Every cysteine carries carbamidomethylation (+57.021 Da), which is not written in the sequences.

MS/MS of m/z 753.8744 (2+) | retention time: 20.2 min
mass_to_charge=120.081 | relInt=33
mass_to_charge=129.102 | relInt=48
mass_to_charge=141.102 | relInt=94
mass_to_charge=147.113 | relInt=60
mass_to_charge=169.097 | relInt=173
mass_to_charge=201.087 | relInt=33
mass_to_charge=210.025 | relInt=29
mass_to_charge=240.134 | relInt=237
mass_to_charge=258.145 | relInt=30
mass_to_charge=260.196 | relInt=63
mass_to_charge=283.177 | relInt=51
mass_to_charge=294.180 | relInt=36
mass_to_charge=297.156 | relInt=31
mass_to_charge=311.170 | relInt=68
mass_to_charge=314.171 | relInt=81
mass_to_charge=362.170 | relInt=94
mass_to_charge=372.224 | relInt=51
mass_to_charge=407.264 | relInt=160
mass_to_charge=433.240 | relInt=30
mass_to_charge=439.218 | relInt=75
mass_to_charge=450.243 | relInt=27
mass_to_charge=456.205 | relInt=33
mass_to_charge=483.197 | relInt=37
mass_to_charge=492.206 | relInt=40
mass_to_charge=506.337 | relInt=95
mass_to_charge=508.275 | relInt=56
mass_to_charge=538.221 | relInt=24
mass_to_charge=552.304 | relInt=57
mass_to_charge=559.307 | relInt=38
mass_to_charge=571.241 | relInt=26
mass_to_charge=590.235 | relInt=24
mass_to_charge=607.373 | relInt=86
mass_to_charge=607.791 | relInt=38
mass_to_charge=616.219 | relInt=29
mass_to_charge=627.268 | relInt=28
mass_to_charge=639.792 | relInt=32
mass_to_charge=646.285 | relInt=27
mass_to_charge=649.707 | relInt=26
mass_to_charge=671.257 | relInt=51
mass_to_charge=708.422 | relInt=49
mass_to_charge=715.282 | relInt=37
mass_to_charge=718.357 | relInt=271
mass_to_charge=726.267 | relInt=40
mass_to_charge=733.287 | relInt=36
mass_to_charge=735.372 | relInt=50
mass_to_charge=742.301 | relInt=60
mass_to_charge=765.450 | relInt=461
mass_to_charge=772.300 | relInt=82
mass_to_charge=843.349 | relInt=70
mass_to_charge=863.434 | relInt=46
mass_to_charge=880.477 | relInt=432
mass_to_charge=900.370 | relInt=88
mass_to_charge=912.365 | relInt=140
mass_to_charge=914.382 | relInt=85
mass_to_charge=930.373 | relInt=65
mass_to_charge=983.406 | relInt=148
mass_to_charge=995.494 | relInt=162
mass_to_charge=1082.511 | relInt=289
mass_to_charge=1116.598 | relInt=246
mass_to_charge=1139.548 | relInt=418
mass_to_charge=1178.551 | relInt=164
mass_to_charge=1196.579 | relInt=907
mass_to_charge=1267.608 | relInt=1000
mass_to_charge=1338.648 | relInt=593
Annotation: 147.113 y1, 260.196 y2, 407.264 y3, 506.337 y4, 607.373 y5, 708.422 y6, 765.450 y7, 880.477 y8, 995.494 y9, 1139.548 y11, 1196.579 y12, 1267.608 y13, 1338.648 y14, 718.357 y15^2, 169.097 b2, 240.134 b3, 311.170 b4, 627.268 b8, 742.301 b9, 900.370 b11, 129.102 y1-18, 1178.551 y12-18, 983.406 b12-18, 141.102 a2, 283.177 a4, 297.156 PAAG internal, 120.081 immonium F
First choice: APAAGGSDDGTTVFIK, 99%
PTMs: none
Monoisotopic mass: 1505.7362 Da
Explained intensity: 73%
From protein: RRM domain-containing protein (PPAR00522_LOCUS21286, A0A7S0VK70)
Protein positions: 230-245

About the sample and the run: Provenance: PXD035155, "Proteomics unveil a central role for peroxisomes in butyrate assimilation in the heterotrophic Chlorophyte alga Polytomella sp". Organism(s): Polytomella sp. SAG 198.80. Recorded for this sample: strain: SAG 198.80; material: cells; medium: HAP medium with acetate (1 gC/L); time: exponential growth phase. The protein sample was treated with trypsin for digestion. Recorded on Q Exactive HF.